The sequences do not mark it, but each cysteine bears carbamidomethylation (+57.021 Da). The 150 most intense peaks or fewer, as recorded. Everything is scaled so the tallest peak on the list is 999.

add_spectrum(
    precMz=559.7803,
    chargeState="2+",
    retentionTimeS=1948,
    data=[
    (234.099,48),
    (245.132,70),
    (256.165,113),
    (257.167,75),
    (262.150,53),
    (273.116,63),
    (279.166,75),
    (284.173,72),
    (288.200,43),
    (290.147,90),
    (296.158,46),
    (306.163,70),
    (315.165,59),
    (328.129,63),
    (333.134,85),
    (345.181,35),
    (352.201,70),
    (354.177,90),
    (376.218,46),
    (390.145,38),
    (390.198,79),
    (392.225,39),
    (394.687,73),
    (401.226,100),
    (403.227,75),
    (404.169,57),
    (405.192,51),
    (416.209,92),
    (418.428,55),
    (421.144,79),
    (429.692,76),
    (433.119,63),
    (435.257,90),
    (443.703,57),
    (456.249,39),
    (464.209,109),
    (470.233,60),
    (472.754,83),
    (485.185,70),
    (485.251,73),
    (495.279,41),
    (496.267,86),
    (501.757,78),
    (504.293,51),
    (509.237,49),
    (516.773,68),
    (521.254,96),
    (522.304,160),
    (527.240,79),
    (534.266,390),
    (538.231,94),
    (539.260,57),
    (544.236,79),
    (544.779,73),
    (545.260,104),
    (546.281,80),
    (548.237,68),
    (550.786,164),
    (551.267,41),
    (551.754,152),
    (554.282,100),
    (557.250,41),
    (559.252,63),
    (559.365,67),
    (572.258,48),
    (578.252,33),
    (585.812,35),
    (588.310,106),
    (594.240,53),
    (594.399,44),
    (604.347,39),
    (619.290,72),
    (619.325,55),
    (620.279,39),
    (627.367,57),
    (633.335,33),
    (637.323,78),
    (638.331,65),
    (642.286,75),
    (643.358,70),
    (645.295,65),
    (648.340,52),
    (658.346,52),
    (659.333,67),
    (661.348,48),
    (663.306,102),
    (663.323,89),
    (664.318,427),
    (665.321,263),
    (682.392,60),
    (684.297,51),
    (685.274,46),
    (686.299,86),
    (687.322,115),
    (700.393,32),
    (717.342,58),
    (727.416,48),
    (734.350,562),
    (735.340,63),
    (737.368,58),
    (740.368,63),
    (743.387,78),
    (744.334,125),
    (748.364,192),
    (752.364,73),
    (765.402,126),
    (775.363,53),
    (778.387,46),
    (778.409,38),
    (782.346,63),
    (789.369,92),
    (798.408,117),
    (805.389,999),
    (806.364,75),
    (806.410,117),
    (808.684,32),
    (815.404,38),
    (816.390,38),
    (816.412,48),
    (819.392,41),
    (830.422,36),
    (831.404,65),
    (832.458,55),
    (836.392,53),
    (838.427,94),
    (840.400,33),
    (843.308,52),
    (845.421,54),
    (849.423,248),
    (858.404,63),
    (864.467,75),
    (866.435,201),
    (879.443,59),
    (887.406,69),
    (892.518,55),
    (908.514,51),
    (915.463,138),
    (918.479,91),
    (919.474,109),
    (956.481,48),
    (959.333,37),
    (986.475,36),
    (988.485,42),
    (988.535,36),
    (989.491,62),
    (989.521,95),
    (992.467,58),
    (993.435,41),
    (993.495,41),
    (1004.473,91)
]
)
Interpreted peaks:
805.389  y(7)+
734.350  y(6)+
534.266  y(4)+
256.165  int(ALA)
663.306  y(5)+
989.521  y(9)+
918.479  y(8)+
290.147  y(2)+
403.227  y(3)+
394.687  y(7)-NH3++
645.295  y(5)-H2O+
273.116  y(2)-NH3+
296.158  b(3)-H2O+
551.267  prec-NH3++
456.249  b(5)+
Proposed sequence: EALAAEMIDR
Estimated confidence: almost certain
Not ruled out: none
Molecular formula: C46H79N13O17S | Calculated monoisotopic mass: 1117.5438 Da | Mass error: +2.0 ppm | Bonds covered: 8 of 9 | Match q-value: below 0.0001 | Protein match: Transcription-repair-coupling factor (mfd, A0A0H3C9F5) | Position in protein: 1047-1056 | Species: Caulobacter vibrioides | Precursor neutral mass: 1117.546 Da

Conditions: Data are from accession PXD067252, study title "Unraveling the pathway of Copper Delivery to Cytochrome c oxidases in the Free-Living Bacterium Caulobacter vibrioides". Species sampled: Caulobacter vibrioides NA1000. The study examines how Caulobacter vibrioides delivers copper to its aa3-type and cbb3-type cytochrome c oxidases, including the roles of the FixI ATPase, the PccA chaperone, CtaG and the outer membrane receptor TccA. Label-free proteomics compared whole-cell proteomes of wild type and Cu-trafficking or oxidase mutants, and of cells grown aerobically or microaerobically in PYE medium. Conditions of this sample: strain: NA1000; material: whole cells. The digest was prepared with trypsin. The measurements were made on timsTOF Pro.